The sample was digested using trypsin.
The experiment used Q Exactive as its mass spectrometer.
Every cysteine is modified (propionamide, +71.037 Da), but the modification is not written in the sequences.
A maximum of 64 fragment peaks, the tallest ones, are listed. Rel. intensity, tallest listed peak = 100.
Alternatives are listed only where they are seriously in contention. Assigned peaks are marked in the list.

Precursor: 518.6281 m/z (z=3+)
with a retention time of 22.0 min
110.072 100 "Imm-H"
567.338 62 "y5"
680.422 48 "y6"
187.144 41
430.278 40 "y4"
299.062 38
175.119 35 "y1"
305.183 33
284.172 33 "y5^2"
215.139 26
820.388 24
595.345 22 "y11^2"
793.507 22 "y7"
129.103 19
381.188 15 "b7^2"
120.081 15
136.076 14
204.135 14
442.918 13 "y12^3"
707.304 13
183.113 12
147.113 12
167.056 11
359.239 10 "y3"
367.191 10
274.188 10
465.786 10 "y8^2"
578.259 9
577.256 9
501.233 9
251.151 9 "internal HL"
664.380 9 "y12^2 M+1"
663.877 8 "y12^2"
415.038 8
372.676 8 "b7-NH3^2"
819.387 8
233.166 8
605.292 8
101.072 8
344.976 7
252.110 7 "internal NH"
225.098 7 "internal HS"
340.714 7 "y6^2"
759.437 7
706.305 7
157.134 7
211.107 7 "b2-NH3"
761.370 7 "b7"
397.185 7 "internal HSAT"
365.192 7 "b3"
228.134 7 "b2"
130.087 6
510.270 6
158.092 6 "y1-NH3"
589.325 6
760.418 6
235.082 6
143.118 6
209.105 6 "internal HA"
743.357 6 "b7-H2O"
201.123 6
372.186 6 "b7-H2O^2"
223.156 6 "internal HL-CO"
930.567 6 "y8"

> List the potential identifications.
LNHSATHLLHAALR
Chance of being right: 0.99
Not ruled out: none in contention